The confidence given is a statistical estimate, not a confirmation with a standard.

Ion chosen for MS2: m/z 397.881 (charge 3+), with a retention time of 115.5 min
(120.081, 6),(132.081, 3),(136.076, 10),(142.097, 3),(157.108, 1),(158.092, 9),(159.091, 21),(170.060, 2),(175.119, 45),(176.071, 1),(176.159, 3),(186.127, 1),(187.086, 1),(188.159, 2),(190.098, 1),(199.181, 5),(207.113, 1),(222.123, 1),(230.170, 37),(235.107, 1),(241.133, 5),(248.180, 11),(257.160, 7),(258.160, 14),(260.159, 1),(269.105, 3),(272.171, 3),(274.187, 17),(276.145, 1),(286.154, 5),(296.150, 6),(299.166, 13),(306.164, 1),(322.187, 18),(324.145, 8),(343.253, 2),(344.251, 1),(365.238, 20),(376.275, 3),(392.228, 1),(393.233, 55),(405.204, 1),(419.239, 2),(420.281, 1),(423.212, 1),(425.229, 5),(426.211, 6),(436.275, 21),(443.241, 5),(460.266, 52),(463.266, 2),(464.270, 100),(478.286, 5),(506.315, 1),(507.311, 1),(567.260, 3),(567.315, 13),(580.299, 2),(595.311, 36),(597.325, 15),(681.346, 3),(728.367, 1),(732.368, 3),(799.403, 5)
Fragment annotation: y1+ 175.12, y2+ 274.19, y3+ 460.27, y4+ 597.33, y4++ 299.17, y5+ 728.37, y6+ 799.40, b1+ 393.23, b2+ 464.27, b3+ 595.31, b4+ 732.37, y1-H2O+ 157.11, y1-NH3+ 158.09, y2-NH3+ 257.16, y3-NH3+ 443.24, y3-NH3++ 222.12, y4-NH3+ 580.30, a1+ 365.24, a2+ 436.28, a3+ 567.32, internal WV-CO 258.16, internal MH 269.11, internal WV 286.15, internal HW-CO 296.15, internal HW 324.15, internal HWV 423.21, immonium Y 136.08, immonium W 159.09, cleaved tag 230.17
Assignment: [TMT6plex]-YAMHWVR [near certain, 99%]
Share of listed intensity explained: 83% | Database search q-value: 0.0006 | Neutral mass: 1190.621 Da | Cleavage: one end was not made by the enzyme

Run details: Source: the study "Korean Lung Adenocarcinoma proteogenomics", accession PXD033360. The sample derives from Homo sapiens. Experimental condition: material: lung tissue; clinical group: never-smoker lung adenocarcinoma without EGFR or ALK alteration; extract: tryptic peptides, high-pH reversed-phase fraction, global proteome; fraction: 16. The peptides result from digestion with trypsin. MS/MS on Q Exactive, fragmentation by HCD.